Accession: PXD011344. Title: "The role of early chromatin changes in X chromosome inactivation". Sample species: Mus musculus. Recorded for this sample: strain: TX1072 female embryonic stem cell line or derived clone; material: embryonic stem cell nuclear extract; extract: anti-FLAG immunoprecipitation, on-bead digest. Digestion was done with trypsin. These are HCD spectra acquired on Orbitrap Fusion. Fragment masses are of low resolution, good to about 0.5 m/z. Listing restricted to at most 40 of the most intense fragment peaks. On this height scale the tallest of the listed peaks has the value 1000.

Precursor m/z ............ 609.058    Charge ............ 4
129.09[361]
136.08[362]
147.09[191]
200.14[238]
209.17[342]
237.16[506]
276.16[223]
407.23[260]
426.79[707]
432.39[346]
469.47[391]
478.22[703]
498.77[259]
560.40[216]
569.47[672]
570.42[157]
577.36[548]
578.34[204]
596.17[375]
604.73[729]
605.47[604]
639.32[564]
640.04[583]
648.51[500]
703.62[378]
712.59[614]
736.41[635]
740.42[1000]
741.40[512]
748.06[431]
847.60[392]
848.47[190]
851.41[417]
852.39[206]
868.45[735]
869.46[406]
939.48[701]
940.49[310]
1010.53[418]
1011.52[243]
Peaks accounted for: 129.09 = y1-18, 136.08 = Imm-Y, 147.09 = y1, 209.17 = a2, 237.16 = b2, 276.16 = y2, 407.23 = y3, 478.22 = y4, 569.47 = b11^2+, 577.36 = y5, 578.34 = y5 isotope, 648.51 = b13^2+, 712.59 = b14^2+, 736.41 = b7, 740.42 = y6, 741.40 = y6 isotope, 748.06 = b15^2+, 847.60 = b17^2+, 868.45 = y7, 869.46 = y7 isotope, 939.48 = y8, 940.49 = y8 isotope, 1010.53 = y9, 1011.52 = y9 isotope
Potential peptides:
  HVTDGLLKGTDASQAAQYVAMEK (secure)
Calculated monoisotopic mass: 2432.2006 Da | Explained intensity: 64% | Bonds covered: 13 of 22 | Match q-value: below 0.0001